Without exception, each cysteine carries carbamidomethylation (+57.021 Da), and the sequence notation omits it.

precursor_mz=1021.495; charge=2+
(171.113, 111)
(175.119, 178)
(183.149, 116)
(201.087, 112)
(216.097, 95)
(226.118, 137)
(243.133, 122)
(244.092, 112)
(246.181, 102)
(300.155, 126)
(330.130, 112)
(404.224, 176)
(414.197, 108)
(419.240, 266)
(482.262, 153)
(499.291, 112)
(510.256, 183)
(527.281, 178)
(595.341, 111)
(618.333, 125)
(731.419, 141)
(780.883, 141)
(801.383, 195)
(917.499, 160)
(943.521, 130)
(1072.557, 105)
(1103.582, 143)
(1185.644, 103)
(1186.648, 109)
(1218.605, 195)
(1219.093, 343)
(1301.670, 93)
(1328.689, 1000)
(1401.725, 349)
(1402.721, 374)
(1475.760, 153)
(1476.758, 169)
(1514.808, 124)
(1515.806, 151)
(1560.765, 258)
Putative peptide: YSTNTFPQWWLAQPFR
Estimated probability: 0.99
Chemical formula: C99H132N24O24; Calculated monoisotopic mass: 2040.9846 Da; Explained intensity: 33%; Bond coverage: 8 of 15; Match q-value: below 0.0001; Protein: Glutamate synthase [NADPH] large chain (gltB, Q5LLZ6); Position in protein: 245-260; Species: Ruegeria pomeroyi
Matched peaks:
(171.113, 111) ?
(175.119, 178) y1
(183.149, 116) ?
(201.087, 112) ?
(216.097, 95) ?
(226.118, 137) ?
(243.133, 122) ?
(244.092, 112) ?
(246.181, 102) ?
(300.155, 126) ?
(330.130, 112) ?
(404.224, 176) ?
(414.197, 108) ?
(419.240, 266) y3
(482.262, 153) ?
(499.291, 112) ?
(510.256, 183) ?
(527.281, 178) ?
(595.341, 111) ?
(618.333, 125) y5
(731.419, 141) y6
(780.883, 141) ?
(801.383, 195) ?
(917.499, 160) y7
(943.521, 130) ?
(1072.557, 105) ?
(1103.582, 143) y8
(1185.644, 103) ?
(1186.648, 109) ?
(1218.605, 195) ?
(1219.093, 343) ?
(1301.670, 93) ?
(1328.689, 1000) y10
(1401.725, 349) ?
(1402.721, 374) ?
(1475.760, 153) y11
(1476.758, 169) y11 13C
(1514.808, 124) ?
(1515.806, 151) ?
(1560.765, 258) ?
Probable co-eluting peptide: GLENLITDLEANNGELVVK [z=2] - 171.113 is b2, 246.181 is y2, 300.155 is b3, 414.197 is b4, 527.281 is b5, 943.521 is y9, 1072.557 is y10, 1185.644 is y11, 1401.725 is y13, 1514.808 is y14

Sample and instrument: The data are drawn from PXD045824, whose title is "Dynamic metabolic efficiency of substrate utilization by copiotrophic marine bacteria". The study's record names Alteromonas macleodii and Ruegeria pomeroyi DSS-3. Two copiotrophic marine bacteria, Ruegeria pomeroyi DSS-3 and Alteromonas macleodii MIT1002, were grown in batch culture on glucose, acetate, or both at equal carbon equivalents. Growth, uptake, respiration and gene and protein expression were followed through the growth cycle to understand determinants of bacterial growth and carbon use efficiency. Proteomes of biological triplicates were measured by label-free LC-MS/MS. Conditions of this sample: strain: DSS-3; material: cells; medium: glucose + acetate. Proteins were proteolysed with trypsin. MS used: Orbitrap Fusion.